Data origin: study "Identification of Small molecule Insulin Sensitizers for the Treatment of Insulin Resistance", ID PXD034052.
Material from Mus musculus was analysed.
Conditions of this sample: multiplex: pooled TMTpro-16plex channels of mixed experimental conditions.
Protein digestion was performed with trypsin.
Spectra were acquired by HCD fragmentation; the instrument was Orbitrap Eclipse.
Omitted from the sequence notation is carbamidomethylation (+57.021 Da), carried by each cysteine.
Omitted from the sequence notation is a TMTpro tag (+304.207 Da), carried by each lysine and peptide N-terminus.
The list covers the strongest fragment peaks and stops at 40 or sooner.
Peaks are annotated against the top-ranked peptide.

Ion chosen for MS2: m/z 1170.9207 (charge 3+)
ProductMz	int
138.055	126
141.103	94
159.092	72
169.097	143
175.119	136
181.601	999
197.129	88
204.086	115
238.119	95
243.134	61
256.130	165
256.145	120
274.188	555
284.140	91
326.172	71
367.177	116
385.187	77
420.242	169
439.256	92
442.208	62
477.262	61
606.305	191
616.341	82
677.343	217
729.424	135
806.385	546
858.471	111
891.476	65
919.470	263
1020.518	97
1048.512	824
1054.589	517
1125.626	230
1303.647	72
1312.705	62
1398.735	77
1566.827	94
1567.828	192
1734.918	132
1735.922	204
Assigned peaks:
175.119,y1 +R
274.188,y2 +V
616.341,y5 +QVD
729.424,y6 +L
858.471,y7 +E
1054.589,y9 +PV
1125.626,y10 +A
1398.735,y12 +SW
1566.827,y14 +PA
1734.918,y16 +PA
420.242,b1 +D
477.262,b2 +G
606.305,b3 +E
677.343,b4 +A
806.385,b5 +E
919.470,b6 +L
1048.512,b7 +E
891.476,a6
1020.518,a7
141.103,internal-PA-CO
169.097,internal-PA
197.129,internal-PV
238.119,internal-PAS-H2O
243.134,internal-EL
256.130,internal-PAS
256.145,internal-PW-CO
284.140,internal-PW
326.172,internal-PVE
367.177,internal-PWT-H2O
385.187,internal-PWT
439.256,internal-PVEL
442.208,internal-PASW
159.092,imm W
1735.922,y16 isotope
Peptide: DGEAELEPWTASGEPAPASWAPVELQVDVR
Confidence: 0.99
Mods: only the fixed ones | Formula: C150[13C]7H237N37[15N]2O52 | Precursor mass error: +3.6 ppm | Backbone bonds with an ion: 17 of 29 | Source protein: Killer cell lectin-like receptor subfamily G member 2 (Klrg2, Q3UM83) | Protein positions: 85-114 | Precursor neutral mass: 3509.740 Da | Order not shown by the fragments: P8-E14, P15-A16, P17-A18, S19-W20, P22-V23, Q26-D28